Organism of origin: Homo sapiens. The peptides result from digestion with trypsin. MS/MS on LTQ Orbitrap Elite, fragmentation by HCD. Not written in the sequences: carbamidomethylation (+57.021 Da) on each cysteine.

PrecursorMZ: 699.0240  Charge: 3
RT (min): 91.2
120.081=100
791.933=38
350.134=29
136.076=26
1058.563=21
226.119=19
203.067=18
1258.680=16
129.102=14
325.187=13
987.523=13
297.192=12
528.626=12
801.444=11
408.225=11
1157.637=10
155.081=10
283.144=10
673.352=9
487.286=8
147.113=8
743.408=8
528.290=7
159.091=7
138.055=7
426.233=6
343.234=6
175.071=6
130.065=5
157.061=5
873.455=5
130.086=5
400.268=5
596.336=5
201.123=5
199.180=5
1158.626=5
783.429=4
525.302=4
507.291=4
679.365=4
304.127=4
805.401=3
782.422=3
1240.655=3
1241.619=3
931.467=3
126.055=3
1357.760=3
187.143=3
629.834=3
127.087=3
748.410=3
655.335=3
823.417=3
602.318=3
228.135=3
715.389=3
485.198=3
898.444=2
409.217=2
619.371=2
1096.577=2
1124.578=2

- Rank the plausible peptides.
  SDFYPGAVTVAWKADGSPVK (99%)

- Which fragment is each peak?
  147.113 y1; 343.234 y3; 487.286 y5; 602.318 y6; 673.352 y7; 801.444 y8; 987.523 y9; 1058.563 y10; 1157.637 y11; 1258.680 y12; 629.834 y12(2+); 1357.760 y13; 743.408 y15(2+); 791.933 y16(2+); 873.455 y17(2+); 203.067 b2; 350.134 b3; 129.102 y1-H2O; 130.086 y1-NH3; 655.335 y7-H2O; 783.429 y8-H2O; 1240.655 y12-H2O; 175.071 a2; 127.087 PG-CO internal; 155.081 PG internal; 201.123 VT internal; 226.119 PGA internal; 228.135 GAV internal; 325.187 PGAV internal; 426.233 PGAVT internal; 525.302 PGAVTV internal; 120.081 imm(F); 136.076 imm(Y); 159.091 imm(W)

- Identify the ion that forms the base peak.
  The ion imm(F) gives the peak at m/z 120.081; it corresponds to the immonium ion of phenylalanine.

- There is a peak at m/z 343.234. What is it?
  The identity of the m/z 343.234 peak is y3: the last 3 residues (PVK), charge 1+.